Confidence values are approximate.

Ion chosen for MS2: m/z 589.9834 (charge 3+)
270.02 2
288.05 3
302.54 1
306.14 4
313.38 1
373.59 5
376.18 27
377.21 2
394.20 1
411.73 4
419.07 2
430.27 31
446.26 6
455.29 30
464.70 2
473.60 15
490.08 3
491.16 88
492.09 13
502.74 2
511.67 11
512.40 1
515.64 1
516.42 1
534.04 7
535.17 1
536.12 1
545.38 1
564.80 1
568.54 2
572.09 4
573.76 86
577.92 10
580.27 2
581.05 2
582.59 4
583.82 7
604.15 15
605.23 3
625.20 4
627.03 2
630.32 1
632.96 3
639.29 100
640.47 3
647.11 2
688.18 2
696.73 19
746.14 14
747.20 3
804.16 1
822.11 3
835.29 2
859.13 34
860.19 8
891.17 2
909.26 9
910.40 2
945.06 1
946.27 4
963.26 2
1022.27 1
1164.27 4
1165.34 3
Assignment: (tmt)-C(cam)NEIISW(diox)LDK(tmt) - probable, 90%
Elemental formula: C72[13C]8H128N16[15N]2O24S | Theoretical neutral mass: 1766.9279 Da | Share of listed intensity explained: 84% | Protein: Heat shock cognate 71 kDa protein (Hspa8, P63017) | Protein positions: 574-583 | Species: Mus musculus | Precursor neutral mass: 1766.928 Da | Order not fixed by the main ion series: C1-I4
Annotation: 376.18 is y1, 491.16 is y2, 604.15 is y3, 822.11 is y4, 909.26 is y5, 455.29 is y5^2, 511.67 is y6^2, 746.14 is b4, 859.13 is b5, 430.27 is b5^2, 946.27 is b6, 473.60 is b6^2, 1164.27 is b7, 582.59 is b7^2, 639.29 is b8^2, 696.73 is b9^2, 464.70 is b6-18^2, 573.76 is b7-18^2, 377.21 is y1 13C, 492.09 is y2 13C, 605.23 is y3 13C, 747.20 is b4 13C, 860.19 is b5 13C, 910.40 is y5 13C, 1165.34 is b7 13C

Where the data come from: The origin of the sample is Mus musculus. Proteolysis was carried out with trypsin. Fragmentation was done with CID. Fragments were measured at unit resolution, so match them within 0.5 m/z.